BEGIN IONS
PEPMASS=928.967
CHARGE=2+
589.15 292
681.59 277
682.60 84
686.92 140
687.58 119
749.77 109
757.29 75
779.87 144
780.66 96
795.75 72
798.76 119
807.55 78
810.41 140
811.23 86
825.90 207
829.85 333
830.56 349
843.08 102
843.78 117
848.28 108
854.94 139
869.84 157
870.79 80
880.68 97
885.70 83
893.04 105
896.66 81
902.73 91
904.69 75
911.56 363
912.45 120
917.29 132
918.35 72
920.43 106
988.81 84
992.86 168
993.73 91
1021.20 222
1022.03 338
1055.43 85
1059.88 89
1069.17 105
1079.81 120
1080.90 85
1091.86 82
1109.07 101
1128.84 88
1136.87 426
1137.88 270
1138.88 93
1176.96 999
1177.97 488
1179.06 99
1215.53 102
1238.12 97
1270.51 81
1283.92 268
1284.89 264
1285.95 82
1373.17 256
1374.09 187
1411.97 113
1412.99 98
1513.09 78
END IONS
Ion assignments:
m/z 749.77: y6+
m/z 992.86: y8+ +GW
m/z 1079.81: y9+ +S
m/z 1136.87: y10+ +G
m/z 1283.92: y11+ +F
m/z 1411.97: y12+ +Q
m/z 1513.09: y13+ +T
m/z 757.29: y13++
m/z 807.55: y14++ +T
m/z 904.69: b10-H2O+
m/z 920.43: precursor-H2O++
m/z 993.73: y8+ isotope
m/z 1080.90: y9+ isotope
m/z 1137.88: y10+ isotope
m/z 1284.89: y11+ isotope
m/z 1412.99: y12+ isotope
Proposed peptides:
#1 TAATTQFGSGWAW(diox)LSLK: likely, 75%
#2 TAATTQFGSGW(diox)AWLSLK: unlikely, 5%
Species: Selaginella moellendorffii

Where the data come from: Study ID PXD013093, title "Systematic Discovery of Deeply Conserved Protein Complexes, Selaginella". The sample originates from Selaginella moellendorffii. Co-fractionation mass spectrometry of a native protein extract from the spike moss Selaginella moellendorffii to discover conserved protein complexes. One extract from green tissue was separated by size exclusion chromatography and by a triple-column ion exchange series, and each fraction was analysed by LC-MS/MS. Recorded for this sample: run type: fraction series; material: green tissue; extract: native protein extract, size exclusion chromatography; fraction: SEC fraction 26. The proteins were cleaved with trypsin. For these measurements the instrument was Orbitrap Fusion Lumos. Fragment tolerance: 0.5 m/z.